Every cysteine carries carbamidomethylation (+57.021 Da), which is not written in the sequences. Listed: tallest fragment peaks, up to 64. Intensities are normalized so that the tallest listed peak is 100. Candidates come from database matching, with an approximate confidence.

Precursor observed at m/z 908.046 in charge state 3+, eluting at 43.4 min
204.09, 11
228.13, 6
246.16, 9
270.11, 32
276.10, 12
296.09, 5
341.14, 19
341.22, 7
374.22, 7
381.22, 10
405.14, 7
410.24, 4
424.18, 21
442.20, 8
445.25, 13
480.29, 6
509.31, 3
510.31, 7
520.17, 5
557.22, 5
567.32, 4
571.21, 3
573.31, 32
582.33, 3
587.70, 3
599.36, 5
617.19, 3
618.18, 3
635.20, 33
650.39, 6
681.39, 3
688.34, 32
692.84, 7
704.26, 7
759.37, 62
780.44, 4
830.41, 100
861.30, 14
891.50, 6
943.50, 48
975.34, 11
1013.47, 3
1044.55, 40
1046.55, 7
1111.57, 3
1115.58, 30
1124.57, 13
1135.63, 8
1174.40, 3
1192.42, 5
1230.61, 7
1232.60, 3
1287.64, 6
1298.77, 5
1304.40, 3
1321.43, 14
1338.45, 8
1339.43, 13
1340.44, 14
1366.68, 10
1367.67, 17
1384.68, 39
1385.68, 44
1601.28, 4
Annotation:
mz,ion
246.16,y2
270.11,internal PGD
276.10,b2
341.14,b3-CH4SO
374.22,y3
405.14,b3
442.20,internal PENT
445.25,y4
520.17,b4
557.22,internal PENTD
573.31,y5
617.19,b5-H2O
618.18,b5-NH3
635.20,b5
688.34,y6
692.84,y14 2+
704.26,internal PENTDM[+15.9949]
759.37,y7
830.41,y8
861.30,b7
943.50,y9
975.34,b8
1044.55,y10
1115.58,y11
1174.40,b10-NH3
1230.61,y12
1287.64,y13
1321.43,b11-NH3
1338.45,b11
1366.68,y14-H2O
1367.67,y14-NH3
1384.68,y14
1385.68,y14 M+1
Peptide: M[+15.9949]QEDDPENTDM[+15.9949]PGDATLAADQAQAR
Reliability: 99%
Formula: C106H168N32O48S2; Theoretical neutral mass: 2721.1130 Da; Share of listed intensity explained: 78%; Bond coverage: 19 of 24; From protein: calcium/calmodulin-dependent protein kinase (SMACR_04619, A0A8S9A796); Residues whose order the peaks leave open: M1-Q2, P6-E7, T9-M11, A24-R25

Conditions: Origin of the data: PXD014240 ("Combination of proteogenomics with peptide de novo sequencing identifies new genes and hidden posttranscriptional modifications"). Sample species: Sordaria macrospora. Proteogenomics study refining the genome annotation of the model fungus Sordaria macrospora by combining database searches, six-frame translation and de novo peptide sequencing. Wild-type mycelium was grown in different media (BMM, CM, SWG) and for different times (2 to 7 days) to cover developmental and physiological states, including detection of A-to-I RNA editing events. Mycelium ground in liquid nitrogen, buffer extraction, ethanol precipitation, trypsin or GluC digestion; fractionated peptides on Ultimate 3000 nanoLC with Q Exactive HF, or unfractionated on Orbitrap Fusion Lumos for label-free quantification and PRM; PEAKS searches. Sample details: strain: R19027 (wild type); genotype: wild type; genome: PRJNA391581; material: mycelium; time: 7 days; medium: BMM liquid medium; method: trypsin digestion, pH 8. The enzyme used for digestion was trypsin.